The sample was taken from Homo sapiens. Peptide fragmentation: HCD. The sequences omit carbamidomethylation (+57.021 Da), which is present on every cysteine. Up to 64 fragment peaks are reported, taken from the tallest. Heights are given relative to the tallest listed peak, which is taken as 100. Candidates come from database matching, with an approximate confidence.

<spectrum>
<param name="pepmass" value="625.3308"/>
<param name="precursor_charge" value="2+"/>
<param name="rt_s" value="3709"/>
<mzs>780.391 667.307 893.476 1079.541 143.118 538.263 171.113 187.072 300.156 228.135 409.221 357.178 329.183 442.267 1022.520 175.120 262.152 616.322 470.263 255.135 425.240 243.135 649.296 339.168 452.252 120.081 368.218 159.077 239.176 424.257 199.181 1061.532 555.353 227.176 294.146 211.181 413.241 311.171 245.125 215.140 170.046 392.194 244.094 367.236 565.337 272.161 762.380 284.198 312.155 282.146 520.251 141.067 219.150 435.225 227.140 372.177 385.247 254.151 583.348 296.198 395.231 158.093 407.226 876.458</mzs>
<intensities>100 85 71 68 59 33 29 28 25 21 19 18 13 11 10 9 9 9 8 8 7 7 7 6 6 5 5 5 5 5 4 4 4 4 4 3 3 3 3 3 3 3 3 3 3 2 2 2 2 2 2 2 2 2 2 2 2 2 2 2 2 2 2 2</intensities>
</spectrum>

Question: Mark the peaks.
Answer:
y1	175.120
y2	262.152
y3	409.221
y4	538.263
y5	667.307
y6	780.391
y7	893.476
y8	1022.520
y9	1079.541
b2	171.113
b3	228.135
b4	357.178
b5	470.263
b6	583.348
y1-17	158.093
y2-17	245.125
y3-17	392.194
y4-18	520.251
y5-18	649.296
y6-18	762.380
y7-17	876.458
y9-18	1061.532
b4-18	339.168
b5-18	452.252
b6-18	565.337
a2	143.118
a4	329.183
a5	442.267
a6	555.353
precursor-18^2	616.322
int. GE-28	159.077
int. GE	187.072
int. LL-28	199.181
int. EL-28	215.140
int. LL	227.176
int. EL	243.135
int. LGE-18	282.146
int. LGE	300.156
int. LEE	372.177
int. LGEL	413.241
F immonium	120.081

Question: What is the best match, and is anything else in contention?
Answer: GLGELLEEFSR
Chance of being right: 0.99
Also possible: none

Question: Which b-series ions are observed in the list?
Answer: b2, b3, b4, b5 and b6.

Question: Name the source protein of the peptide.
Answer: Phosphatidylinositol-3,5-bisphosphate 3-phosphatase MTMR14 (MTMR14, Q8NCE2), residues 28 to 38.

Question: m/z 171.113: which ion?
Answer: Identity of m/z 171.113: b2 - the first 2 residues (GL), charge 1+.